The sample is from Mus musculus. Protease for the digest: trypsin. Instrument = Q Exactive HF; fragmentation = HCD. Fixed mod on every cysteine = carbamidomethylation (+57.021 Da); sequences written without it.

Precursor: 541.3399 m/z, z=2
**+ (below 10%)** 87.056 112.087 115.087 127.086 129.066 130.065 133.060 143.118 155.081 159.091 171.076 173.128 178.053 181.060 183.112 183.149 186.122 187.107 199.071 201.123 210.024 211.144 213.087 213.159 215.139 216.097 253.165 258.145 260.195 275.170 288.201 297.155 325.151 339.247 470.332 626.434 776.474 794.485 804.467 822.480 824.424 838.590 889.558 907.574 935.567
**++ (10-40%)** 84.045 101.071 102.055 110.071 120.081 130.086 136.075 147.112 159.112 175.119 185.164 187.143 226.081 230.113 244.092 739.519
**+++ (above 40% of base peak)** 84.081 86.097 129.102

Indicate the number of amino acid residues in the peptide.
Residues: 9.

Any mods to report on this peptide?
Modifications to report: none.

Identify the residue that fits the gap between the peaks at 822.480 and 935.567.
Observed 113.087, residue mass 113.084, matched to leucine or isoleucine (L/I).

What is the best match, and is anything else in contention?
ENVIRPILK
Certainty: very high

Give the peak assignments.
84.045 is imm E-H2O, 84.081 is imm K-NH3, 86.097 is imm L/I, 87.056 is imm N, 102.055 is a1, 112.087 is imm R-NH3, 129.102 is y1-H2O, 130.086 is y1-NH3, 147.112 is y1, 216.097 is a2, 226.081 is b2-H2O, 244.092 is b2, 260.195 is y2, 325.151 is b3-H2O, 470.332 is y4, 626.434 is y5, 739.519 is y6, 794.485 is a7, 804.467 is b7-H2O, 822.480 is b7, 838.590 is y7, 907.574 is a8, 935.567 is b8

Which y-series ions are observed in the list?
y1, y2, y4, y5, y6 and y7.

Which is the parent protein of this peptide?
Mitochondrial disaggregase (Clpb, Q60649), residues 512 to 520.